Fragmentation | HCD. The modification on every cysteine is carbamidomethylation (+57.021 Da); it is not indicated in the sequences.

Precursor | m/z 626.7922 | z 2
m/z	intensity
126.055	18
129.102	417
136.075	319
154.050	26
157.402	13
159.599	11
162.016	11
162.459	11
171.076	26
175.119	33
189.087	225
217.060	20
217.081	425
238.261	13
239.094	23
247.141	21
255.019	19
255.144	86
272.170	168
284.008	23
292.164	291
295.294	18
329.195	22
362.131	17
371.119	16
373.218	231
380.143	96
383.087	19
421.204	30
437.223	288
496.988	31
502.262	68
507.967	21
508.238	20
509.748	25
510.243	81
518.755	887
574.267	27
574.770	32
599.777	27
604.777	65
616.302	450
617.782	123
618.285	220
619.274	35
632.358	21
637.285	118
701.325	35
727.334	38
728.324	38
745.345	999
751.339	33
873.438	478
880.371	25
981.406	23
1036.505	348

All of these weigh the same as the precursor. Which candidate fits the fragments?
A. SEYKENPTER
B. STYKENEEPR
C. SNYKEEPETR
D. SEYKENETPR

D, SEYKENETPR. Totals of matched b and y ions: 13 for A, 4 for B, 3 for C and 16 for D.

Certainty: 99%
Marked peaks: 136.075 is imm. Y | 175.119 is y(1) | 189.087 is a(2) | 217.081 is b(2) | 255.144 is y(2)-NH3 | 272.170 is y(2) | 292.164 is int YK | 362.131 is b(3)-H2O | 373.218 is y(3) | 380.143 is b(3) | 421.204 is int EYK | 437.223 is y(7)++ | 502.262 is y(4) | 508.238 is b(4) | 509.748 is y(8)-H2O++ | 510.243 is y(8)-NH3++ | 518.755 is y(8)++ | 574.267 is y(9)-H2O++ | 574.770 is y(9)-NH3++ | 616.302 is y(5) | 617.782 is precursor-H2O++ | 618.285 is precursor-NH3++ | 619.274 is b(5)-H2O | 637.285 is b(5) | 727.334 is y(6)-H2O | 728.324 is y(6)-NH3 | 745.345 is y(6) | 873.438 is y(7) | 880.371 is b(7) | 981.406 is b(8) | 1036.505 is y(8)